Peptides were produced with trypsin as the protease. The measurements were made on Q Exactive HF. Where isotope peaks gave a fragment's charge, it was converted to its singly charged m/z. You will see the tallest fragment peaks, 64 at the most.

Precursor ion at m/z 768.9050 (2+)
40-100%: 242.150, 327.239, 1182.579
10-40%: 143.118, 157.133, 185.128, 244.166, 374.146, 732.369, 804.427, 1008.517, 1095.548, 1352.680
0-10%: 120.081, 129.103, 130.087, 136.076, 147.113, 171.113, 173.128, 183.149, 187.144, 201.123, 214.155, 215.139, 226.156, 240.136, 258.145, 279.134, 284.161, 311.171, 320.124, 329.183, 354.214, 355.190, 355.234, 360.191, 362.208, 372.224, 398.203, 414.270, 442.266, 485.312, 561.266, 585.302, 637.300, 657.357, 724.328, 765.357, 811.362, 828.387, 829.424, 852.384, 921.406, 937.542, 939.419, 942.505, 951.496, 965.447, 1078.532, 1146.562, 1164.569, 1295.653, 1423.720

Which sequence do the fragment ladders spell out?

The precursor ion (m/z 768.9050, charge 2+) has a neutral mass of 1535.795 Da.

y ions, from the C-terminus, starting at water plus a proton (19.018):
y1 147.113: +128.095 = K
y2 244.166: +97.053 = P
y3 372.224: +128.058 = Q
y4 485.312: +113.088 = L/I
y5 657.357: +172.045 = D(+57.02)
y6 804.427: +147.070 = F
y7 951.496: +147.069 = F
y8 1008.517: +57.021 = G
y9 1095.548: +87.031 = S
y10 1182.579: +87.031 = S
y11 1295.653: +113.074 = L/I
y12 1352.680: +57.027 = G
y13 1423.720: +71.040 = A
From the last y ion up to MH+: 113.08 = L/I

b ions: N-terminus first, starting mass one proton (1.007):
b2 185.128: +184.121 = a gap that could be A + L/I
b3 242.150: +57.022 = G
b4 355.234: +113.084 = L/I
b5 442.266: +87.032 = S

Spectrum assigned to LAGISSGFFD[Carbamidomethyl]LQPK (calc. 1535.798 Da). The mass differences alone cannot distinguish L from I.

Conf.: very likely
Assignments:
  147.113 y1
  244.166 y2
  372.224 y3
  485.312 y4
  657.357 y5
  804.427 y6
  951.496 y7
  1008.517 y8
  1095.548 y9
  1182.579 y10
  1295.653 y11
  1352.680 y12
  1423.720 y13
  185.128 b2
  242.150 b3
  355.234 b4
  442.266 b5
  129.103 y1-18
  130.087 y1-17
  226.156 y2-18
  354.214 y3-18
  1164.569 y10-18
  157.133 a2
  214.155 a3
  327.239 a4
  414.270 a5
  143.118 internal GI-28
  171.113 internal GI
  173.128 internal IS-28
  201.123 internal IS
  240.136 internal GIS-18
  258.145 internal GIS
  320.124 internal FD[Carbamidomethyl]
  329.183 internal AGIS
  561.266 internal FD[Carbamidomethyl]LQ
  120.081 immonium F